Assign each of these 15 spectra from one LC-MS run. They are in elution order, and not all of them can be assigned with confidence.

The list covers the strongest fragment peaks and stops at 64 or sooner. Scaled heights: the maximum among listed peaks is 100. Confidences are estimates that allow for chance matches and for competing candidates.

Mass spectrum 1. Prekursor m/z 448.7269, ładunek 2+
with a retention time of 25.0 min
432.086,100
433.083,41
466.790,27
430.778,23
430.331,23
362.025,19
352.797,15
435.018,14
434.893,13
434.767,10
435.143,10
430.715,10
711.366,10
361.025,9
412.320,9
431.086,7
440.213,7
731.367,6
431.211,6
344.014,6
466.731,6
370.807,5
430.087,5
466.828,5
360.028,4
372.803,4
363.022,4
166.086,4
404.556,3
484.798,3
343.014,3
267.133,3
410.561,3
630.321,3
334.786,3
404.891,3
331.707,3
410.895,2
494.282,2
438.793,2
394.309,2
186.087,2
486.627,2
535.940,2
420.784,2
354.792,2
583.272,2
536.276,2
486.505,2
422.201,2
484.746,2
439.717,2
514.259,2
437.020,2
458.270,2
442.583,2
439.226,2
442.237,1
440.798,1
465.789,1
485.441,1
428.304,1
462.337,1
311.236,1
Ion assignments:
* 166.086 = y1
* 186.087 = b2
* 267.133 = y2
* 439.717 = prec-H2O(2+)
* 440.213 = prec-NH3(2+)
* 442.237 = b4
* 583.272 = y5
* 630.321 = b6
* 711.366 = y6
* 731.367 = b7
Peptide call: GQKQSTTF
Est. probability: 0.90
Next best: none

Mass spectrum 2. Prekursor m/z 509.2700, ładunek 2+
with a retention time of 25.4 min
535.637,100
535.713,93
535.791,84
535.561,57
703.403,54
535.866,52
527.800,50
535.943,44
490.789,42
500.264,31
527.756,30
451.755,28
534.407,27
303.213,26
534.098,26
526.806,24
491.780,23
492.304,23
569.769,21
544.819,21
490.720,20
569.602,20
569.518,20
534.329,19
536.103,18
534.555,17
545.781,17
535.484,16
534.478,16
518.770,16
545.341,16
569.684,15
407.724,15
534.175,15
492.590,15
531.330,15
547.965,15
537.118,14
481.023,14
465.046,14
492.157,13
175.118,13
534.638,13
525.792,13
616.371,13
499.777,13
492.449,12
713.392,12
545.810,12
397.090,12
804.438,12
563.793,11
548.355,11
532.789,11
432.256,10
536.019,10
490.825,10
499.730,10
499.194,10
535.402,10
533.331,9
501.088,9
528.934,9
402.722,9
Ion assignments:
* 175.118 = y1
* 303.213 = y2
* 407.724 = y7-NH3(2+)
* 432.256 = y3
* 451.755 = y8(2+)
* 500.264 = prec-H2O(2+)
* 545.341 = y4
* 616.371 = y5
* 703.403 = y6
Peptide call: DAQSAIEKR
Est. probability: 0.90
Next best: none

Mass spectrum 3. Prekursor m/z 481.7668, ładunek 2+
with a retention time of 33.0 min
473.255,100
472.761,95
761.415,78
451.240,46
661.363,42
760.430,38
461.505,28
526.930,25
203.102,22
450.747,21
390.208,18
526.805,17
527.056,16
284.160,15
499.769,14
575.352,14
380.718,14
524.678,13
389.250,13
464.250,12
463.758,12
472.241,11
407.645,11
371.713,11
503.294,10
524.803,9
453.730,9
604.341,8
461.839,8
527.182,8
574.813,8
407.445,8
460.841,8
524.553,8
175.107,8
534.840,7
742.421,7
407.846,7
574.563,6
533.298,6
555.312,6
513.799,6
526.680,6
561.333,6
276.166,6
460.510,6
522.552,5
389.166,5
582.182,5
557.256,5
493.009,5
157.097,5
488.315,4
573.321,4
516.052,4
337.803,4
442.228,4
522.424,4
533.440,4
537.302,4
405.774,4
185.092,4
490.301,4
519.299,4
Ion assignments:
* 157.097 = int VG
* 175.107 = a2
* 185.092 = b2-H2O
* 203.102 = b2
* 284.160 = b3-H2O
* 371.713 = y7-H2O(2+)
* 380.718 = y7(2+)
* 390.208 = y3
* 442.228 = b5-H2O
* 472.761 = prec-H2O(2+)
* 473.255 = prec-NH3(2+)
* 503.294 = y4
* 555.312 = b6-H2O
* 573.321 = b6
* 604.341 = y5
* 661.363 = y6
* 742.421 = y7-H2O
* 760.430 = y7
Peptide call: TTVGTLSQR
Est. probability: 0.99
Next best: none

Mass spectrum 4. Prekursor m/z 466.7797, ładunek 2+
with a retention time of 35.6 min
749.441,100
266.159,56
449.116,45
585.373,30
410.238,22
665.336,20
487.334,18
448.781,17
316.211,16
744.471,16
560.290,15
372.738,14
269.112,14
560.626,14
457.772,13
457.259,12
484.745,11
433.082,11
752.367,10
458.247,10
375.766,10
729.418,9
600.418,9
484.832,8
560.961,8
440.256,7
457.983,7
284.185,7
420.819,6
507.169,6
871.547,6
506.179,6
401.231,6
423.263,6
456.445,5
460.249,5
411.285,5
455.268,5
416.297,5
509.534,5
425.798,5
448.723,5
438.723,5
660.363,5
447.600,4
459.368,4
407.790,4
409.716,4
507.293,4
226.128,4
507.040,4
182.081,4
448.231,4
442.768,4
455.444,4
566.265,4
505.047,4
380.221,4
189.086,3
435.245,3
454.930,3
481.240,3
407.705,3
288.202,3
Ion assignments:
* 189.086 = b2
* 288.202 = y2
* 372.738 = y7(2+)
* 401.231 = b8(2+)
* 416.297 = y3
* 423.263 = y8(2+)
* 457.772 = prec-H2O(2+)
* 487.334 = y4
* 600.418 = y5
* 744.471 = y7
Peptide call: STGSIAKRL
Est. probability: 0.90
Next best: none

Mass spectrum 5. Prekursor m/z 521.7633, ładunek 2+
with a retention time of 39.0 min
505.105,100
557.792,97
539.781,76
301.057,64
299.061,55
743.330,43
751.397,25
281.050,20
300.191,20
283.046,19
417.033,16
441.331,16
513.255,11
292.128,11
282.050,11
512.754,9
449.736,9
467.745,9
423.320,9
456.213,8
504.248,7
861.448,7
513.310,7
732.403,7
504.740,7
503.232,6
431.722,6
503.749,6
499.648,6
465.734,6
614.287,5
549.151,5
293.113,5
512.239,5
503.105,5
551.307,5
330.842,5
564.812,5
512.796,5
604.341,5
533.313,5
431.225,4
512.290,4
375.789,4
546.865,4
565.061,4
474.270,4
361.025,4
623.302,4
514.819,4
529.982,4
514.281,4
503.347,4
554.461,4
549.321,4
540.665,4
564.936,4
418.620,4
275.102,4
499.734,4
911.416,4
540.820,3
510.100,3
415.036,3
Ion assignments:
* 275.102 = b2-NH3
* 292.128 = b2
* 293.113 = y2-H2O
* 431.225 = b7(2+)
* 431.722 = y7-NH3(2+)
* 512.754 = prec-H2O(2+)
* 513.255 = prec-NH3(2+)
* 533.313 = b4
* 604.341 = b5
* 623.302 = y5
* 732.403 = b6
* 751.397 = y6
* 861.448 = b7
Peptide call: YQKLAQEY
Est. probability: 0.80
Next best: YQKALQEY, probability 0.10
The fragments do not clearly separate these candidates.

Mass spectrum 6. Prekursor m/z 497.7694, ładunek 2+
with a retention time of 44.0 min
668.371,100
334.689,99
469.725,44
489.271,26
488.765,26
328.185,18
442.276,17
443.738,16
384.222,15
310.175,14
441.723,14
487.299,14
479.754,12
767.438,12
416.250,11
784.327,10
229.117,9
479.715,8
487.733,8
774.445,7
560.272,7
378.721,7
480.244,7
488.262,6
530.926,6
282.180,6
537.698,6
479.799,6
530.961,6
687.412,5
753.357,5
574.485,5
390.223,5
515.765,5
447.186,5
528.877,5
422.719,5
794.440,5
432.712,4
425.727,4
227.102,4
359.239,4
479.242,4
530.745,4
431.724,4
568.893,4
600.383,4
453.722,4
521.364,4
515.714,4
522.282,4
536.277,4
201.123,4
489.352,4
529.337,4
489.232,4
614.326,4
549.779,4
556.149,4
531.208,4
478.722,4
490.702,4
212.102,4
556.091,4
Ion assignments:
* 359.239 = y3
* 378.721 = y7-H2O(2+)
* 487.299 = y4
* 488.765 = prec-H2O(2+)
* 489.271 = prec-H2O(2+) isotope
* 600.383 = y5
* 687.412 = y6
* 774.445 = y7
Peptide call: YGSSIQALR
Est. probability: 0.90
Next best: none

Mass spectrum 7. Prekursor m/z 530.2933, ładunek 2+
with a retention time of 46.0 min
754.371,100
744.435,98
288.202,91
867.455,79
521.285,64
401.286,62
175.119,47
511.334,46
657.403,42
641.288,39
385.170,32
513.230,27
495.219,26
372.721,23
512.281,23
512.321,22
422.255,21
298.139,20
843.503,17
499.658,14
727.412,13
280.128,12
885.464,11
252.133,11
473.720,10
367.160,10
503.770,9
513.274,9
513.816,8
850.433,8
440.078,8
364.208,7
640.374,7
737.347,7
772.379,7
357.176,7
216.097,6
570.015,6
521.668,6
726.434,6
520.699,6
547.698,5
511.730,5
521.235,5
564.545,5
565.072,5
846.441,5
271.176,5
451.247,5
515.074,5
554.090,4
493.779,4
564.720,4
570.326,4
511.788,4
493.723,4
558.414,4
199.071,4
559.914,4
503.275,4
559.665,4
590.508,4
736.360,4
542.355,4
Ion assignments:
* 175.119 = y1
* 199.071 = b2-H2O
* 216.097 = int SQ
* 271.176 = y2-NH3
* 288.202 = y2
* 298.139 = b3-H2O
* 364.208 = y6-NH3(2+)
* 372.721 = y6(2+)
* 385.170 = b4-H2O
* 401.286 = y3
* 422.255 = y7(2+)
* 511.334 = y4-H2O
* 512.321 = y4-NH3
* 513.230 = b5-H2O
* 521.285 = prec-H2O(2+)
* 640.374 = y5-NH3
* 641.288 = b6-H2O
* 657.403 = y5
* 727.412 = y6-NH3
* 744.435 = y6
* 754.371 = b7-H2O
* 772.379 = b7
* 843.503 = y7
* 867.455 = b8-H2O
* 885.464 = b8
Peptide call: ESVSQQILR
Est. probability: 0.99
Next best: none

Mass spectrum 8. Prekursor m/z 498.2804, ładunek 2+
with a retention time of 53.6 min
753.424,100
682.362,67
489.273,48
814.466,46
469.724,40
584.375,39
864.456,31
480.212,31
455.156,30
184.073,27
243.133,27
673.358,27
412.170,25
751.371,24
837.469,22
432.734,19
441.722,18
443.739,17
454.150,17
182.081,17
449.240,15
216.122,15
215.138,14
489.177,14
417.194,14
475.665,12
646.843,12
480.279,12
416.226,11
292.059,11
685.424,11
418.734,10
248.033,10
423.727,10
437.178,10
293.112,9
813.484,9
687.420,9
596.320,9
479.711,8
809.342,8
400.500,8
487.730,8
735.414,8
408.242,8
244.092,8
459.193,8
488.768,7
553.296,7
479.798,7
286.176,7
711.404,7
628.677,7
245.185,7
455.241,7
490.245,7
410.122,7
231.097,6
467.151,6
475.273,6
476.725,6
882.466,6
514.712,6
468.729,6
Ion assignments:
* 215.138 = a2
* 243.133 = b2
* 245.185 = y2
* 423.727 = b9-H2O(2+)
* 432.734 = b9(2+)
* 489.273 = prec-H2O(2+)
* 735.414 = y8-H2O
* 751.371 = b8
* 753.424 = y8
* 864.456 = b9
* 882.466 = y9
Peptide call: IESGVHGALL
Est. probability: 0.80
Next best: LEQHKDLL, probability 0.10
The fragments do not clearly separate these candidates.

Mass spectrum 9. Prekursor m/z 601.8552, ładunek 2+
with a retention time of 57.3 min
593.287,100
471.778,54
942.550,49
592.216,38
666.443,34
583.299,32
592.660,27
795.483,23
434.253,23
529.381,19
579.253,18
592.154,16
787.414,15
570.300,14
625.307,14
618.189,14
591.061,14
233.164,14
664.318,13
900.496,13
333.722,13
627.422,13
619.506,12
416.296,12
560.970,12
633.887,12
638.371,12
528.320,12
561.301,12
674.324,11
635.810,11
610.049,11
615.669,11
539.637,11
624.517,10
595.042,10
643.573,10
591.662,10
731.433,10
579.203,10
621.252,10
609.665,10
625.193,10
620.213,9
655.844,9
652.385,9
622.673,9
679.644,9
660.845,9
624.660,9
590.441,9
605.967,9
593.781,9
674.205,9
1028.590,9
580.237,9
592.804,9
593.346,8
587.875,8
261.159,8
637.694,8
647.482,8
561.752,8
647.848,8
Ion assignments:
* 233.164 = a2
* 261.159 = b2
* 333.722 = y5(2+)
* 416.296 = y3
* 471.778 = y7(2+)
* 528.320 = y8(2+)
* 529.381 = y4
* 593.346 = prec-NH3(2+)
* 666.443 = y5
* 674.324 = b5
* 787.414 = b6
* 795.483 = y6
* 900.496 = b7
* 942.550 = y7
* 1028.590 = b8
Peptide call: FIFEHIIKR
Est. probability: 0.99
Next best: none

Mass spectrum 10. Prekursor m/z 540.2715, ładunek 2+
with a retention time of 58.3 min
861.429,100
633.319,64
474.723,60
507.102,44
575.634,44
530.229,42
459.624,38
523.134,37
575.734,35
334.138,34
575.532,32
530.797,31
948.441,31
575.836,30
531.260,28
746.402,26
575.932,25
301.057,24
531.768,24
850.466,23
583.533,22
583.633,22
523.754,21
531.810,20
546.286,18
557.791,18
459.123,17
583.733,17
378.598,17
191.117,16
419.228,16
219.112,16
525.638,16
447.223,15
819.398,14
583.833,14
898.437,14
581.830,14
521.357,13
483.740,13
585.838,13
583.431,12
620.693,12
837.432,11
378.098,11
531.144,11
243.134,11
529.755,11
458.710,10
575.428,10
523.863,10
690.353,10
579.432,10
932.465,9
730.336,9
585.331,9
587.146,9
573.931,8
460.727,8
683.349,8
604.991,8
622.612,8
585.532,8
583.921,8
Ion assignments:
* 191.117 = a2
* 219.112 = b2
* 243.134 = y2-H2O
* 334.138 = b3
* 419.228 = a4
* 447.223 = b4
* 474.723 = b8(2+)
* 531.260 = prec-H2O(2+)
* 546.286 = y4
* 633.319 = y5
* 690.353 = b6
* 746.402 = y6
* 819.398 = b7
* 861.429 = y7
* 932.465 = y8
* 948.441 = b8
Peptide call: FADLSREEL
Est. probability: 0.99
Next best: none

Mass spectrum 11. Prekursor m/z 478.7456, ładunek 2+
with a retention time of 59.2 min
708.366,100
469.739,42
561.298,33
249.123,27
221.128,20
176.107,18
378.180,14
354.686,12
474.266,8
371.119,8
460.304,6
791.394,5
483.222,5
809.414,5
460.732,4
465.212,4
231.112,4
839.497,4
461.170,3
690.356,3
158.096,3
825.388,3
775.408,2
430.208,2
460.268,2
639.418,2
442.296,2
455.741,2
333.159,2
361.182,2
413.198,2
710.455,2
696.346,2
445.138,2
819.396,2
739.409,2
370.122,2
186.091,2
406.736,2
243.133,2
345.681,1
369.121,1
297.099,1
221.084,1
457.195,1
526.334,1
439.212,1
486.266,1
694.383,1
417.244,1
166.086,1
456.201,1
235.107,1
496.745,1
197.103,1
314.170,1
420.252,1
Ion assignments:
* 221.128 = a2
* 231.112 = b2-H2O
* 235.107 = int FS
* 243.133 = y2-H2O
* 249.123 = b2
* 345.681 = y6-H2O(2+)
* 354.686 = y6(2+)
* 378.180 = b3-H2O
* 413.198 = b7(2+)
* 417.244 = y3
* 465.212 = b4-H2O
* 469.739 = prec-H2O(2+)
* 474.266 = y4
* 483.222 = b4
* 561.298 = y5
* 690.356 = y6-H2O
* 696.346 = b6
* 708.366 = y6
* 809.414 = y7
* 825.388 = b7
Peptide call: FTFSGREL
Est. probability: 0.99
Next best: none

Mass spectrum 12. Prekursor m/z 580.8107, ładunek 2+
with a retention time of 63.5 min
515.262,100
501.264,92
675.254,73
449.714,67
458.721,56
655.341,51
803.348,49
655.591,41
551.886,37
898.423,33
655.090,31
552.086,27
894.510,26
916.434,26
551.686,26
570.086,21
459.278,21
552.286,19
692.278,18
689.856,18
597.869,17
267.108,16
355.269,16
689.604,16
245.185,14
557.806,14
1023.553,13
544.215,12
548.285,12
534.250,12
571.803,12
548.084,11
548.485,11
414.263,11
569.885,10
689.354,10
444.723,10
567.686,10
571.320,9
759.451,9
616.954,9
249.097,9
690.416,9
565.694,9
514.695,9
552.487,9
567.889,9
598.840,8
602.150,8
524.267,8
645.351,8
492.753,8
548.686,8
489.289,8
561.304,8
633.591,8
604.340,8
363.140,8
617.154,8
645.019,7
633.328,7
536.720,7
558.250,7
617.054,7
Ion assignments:
* 245.185 = y2
* 249.097 = b2-H2O
* 267.108 = b2
* 355.269 = int KIL
* 363.140 = b3-H2O
* 449.714 = b7-H2O(2+)
* 458.721 = b7(2+)
* 515.262 = b8(2+)
* 544.215 = b4
* 571.803 = prec-H2O(2+)
* 675.254 = b5
* 803.348 = b6
* 894.510 = y7
* 898.423 = b7-H2O
* 916.434 = b7
* 1023.553 = y8
Peptide call: HENYMKILL
Est. probability: 0.99
Next best: none

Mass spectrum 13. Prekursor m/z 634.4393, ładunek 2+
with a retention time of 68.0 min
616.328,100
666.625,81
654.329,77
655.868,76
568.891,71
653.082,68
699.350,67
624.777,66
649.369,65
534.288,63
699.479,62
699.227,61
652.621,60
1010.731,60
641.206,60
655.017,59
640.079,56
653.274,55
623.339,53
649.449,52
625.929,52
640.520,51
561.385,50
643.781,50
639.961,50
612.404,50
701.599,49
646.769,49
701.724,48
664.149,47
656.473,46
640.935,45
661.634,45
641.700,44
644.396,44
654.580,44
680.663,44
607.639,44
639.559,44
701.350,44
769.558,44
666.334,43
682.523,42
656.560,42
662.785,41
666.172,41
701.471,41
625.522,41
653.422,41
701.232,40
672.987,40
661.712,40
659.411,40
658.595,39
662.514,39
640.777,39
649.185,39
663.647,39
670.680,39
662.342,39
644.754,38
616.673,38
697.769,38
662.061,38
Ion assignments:
* 561.385 = y10-H2O(2+)
* 568.891 = b10(2+)
* 612.404 = b5
* 625.929 = prec-NH3(2+)
* 656.473 = y6
* 769.558 = y7
* 1010.731 = y9
Peptide call: KEIKIKLGILL
Est. probability: 0.90
Next best: none

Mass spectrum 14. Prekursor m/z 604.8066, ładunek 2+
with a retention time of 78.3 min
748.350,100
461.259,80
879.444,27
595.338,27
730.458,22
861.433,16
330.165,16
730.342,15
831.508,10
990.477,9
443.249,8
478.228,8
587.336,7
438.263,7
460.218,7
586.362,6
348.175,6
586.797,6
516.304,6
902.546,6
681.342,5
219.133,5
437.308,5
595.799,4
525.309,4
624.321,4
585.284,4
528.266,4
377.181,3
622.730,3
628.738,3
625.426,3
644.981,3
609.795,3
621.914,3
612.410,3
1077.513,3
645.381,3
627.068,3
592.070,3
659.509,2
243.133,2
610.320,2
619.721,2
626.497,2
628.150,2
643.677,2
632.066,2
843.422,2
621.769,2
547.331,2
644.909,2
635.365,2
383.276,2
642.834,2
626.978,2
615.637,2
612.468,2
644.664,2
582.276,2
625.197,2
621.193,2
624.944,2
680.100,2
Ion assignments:
* 219.133 = y2
* 243.133 = int IE
* 330.165 = b3
* 348.175 = y3
* 443.249 = y4-H2O
* 461.259 = y4
* 528.266 = b5
* 585.284 = b6
* 595.799 = prec-H2O(2+)
* 624.321 = y5
* 681.342 = y6
* 730.342 = b7-H2O
* 748.350 = b7
* 843.422 = b8-H2O
* 861.433 = b8
* 879.444 = y8
* 990.477 = b9
* 1077.513 = b10
Peptide call: VETPTGYIESL
Est. probability: 0.99
Next best: none

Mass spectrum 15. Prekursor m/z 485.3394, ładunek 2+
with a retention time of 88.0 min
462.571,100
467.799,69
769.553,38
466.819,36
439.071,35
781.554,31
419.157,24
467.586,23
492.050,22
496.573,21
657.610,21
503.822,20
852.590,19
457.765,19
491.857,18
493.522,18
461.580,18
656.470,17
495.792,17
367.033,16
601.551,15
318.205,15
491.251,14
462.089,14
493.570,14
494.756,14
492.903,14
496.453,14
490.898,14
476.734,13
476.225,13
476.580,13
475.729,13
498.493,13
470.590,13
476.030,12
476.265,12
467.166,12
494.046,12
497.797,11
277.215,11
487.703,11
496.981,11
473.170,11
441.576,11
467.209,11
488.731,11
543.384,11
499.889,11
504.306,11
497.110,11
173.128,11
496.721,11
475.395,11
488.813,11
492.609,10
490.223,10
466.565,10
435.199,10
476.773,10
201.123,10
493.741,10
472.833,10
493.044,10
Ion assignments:
* 173.128 = a2
* 201.123 = b2
* 543.384 = y5
* 656.470 = y6
* 769.553 = y7
* 781.554 = b7
* 852.590 = b8
Peptide call: SLLLKLIAV
Est. probability: 0.90
Next best: none

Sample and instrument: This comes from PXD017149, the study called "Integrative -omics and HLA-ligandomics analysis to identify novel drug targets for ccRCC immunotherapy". The material is from Homo sapiens. Was there a digestion step? No, the peptides were measured without protease treatment. Peptides were fragmented with CID and the spectra were recorded on LTQ Orbitrap.